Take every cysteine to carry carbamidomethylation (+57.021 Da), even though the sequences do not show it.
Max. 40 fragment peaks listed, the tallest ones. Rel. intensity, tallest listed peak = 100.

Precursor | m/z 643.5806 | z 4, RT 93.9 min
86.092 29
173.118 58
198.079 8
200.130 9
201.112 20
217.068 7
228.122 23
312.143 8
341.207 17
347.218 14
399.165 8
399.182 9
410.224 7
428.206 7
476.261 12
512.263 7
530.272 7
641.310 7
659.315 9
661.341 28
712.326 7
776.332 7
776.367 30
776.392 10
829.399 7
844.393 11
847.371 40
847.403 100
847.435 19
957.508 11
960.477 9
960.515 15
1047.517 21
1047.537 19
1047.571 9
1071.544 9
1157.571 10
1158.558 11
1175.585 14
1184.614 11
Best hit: SLSEIEANINILVQSIADNAESIK [90%]
Modifications: none | Calculated monoisotopic mass: 2570.3439 Da | Precursor error: -19.7 ppm | Intensity explained: 51% | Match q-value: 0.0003 | Neutral mass: 2570.293 Da
Matched peaks:
847.403: y8
776.367: y7
661.341: y6
1047.537: y10
960.515: y9
347.218: y3
1175.585: y11
476.261: y4
844.393: b8
1158.558: y11-NH3
1184.614: b11
1157.571: y11-H2O
1071.544: b10
659.315: b6
399.182: b4-H2O
512.263: b5-H2O
428.206: internal IEAN
641.310: b6-H2O
530.272: b5
829.399: y8-H2O

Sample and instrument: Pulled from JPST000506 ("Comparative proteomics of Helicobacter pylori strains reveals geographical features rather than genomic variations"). Recorded for this sample: organism: Helicobacter pylori. Enzyme: trypsin.